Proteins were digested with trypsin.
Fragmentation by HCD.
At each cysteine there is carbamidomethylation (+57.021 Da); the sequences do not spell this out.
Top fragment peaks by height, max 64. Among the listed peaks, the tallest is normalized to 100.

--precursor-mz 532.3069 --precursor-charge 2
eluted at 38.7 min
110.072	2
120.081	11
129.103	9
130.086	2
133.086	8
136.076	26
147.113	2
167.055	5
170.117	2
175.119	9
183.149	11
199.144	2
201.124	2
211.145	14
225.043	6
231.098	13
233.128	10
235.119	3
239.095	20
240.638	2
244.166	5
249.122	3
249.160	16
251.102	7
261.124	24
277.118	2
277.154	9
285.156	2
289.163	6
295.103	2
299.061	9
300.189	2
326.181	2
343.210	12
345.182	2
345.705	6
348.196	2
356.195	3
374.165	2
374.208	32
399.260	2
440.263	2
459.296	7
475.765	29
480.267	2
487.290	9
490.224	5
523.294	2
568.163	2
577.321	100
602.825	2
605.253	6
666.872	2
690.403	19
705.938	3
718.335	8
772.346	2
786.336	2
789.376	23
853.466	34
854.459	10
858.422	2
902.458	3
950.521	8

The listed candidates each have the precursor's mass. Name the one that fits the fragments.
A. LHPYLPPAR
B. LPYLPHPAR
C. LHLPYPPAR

Candidate B. In terms of matched b and y ions, the counts are 5 for A, 14 for B and 5 for C.

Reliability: 99%
Interpreted peaks: 175.119 = y1; 343.210 = y3; 480.267 = y4; 240.638 = y4^2+; 577.321 = y5; 289.163 = y5^2+; 690.403 = y6; 345.705 = y6^2+; 853.466 = y7; 950.521 = y8; 475.765 = y8^2+; 211.145 = b2; 374.208 = b3; 487.290 = b4; 326.181 = y3-17; 356.195 = b3-18; 183.149 = a2; 459.296 = a4; 523.294 = parent-18^2+; 233.128 = int(PY-28); 235.119 = int(PH); 249.160 = int(YL-28); 261.124 = int(PY); 277.154 = int(YL); 110.072 = immonium H; 136.076 = immonium Y